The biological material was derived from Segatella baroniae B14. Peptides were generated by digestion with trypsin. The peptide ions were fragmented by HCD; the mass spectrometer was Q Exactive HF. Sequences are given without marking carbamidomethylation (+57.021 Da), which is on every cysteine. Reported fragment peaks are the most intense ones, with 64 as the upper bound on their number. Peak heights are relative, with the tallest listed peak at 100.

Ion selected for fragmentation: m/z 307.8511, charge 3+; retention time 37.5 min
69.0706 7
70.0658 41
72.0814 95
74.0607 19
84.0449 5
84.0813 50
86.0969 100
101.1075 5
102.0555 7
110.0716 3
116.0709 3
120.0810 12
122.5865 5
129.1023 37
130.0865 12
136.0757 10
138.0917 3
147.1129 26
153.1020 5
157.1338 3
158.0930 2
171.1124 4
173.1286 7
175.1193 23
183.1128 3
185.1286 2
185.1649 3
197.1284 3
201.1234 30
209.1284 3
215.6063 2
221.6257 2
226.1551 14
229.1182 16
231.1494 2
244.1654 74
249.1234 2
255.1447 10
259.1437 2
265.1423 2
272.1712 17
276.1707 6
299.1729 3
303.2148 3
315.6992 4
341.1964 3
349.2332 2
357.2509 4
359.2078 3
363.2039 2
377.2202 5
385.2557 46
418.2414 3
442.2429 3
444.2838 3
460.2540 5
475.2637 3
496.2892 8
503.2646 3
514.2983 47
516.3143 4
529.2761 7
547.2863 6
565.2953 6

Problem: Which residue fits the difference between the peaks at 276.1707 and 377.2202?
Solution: Measured gap 101.0495 versus residue mass 101.0477: a match to threonine (T).

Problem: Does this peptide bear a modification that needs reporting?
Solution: No.

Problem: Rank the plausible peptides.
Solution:
* KFTTSIPK - 99%

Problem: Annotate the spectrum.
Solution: 147.1129 = y1+ +K, 74.0607 = y1++, 244.1654 = y2+ +P, 122.5865 = y2++, 357.2509 = y3+ +I, 444.2838 = y4+ +S, 276.1707 = b2+ +KF, 377.2202 = b3+ +T, 565.2953 = b5+ +TS, 129.1023 = y1-H2O+, 130.0865 = y1-NH3+, 226.1551 = y2-H2O+, 259.1437 = b2-NH3+, 359.2078 = b3-H2O+, 460.2540 = b4-H2O+, 547.2863 = b5-H2O+, 101.1075 = a1+, 70.0658 = P immonium, 84.0813 = K-NH3 immonium, 86.0969 = L/I immonium, 120.0810 = F immonium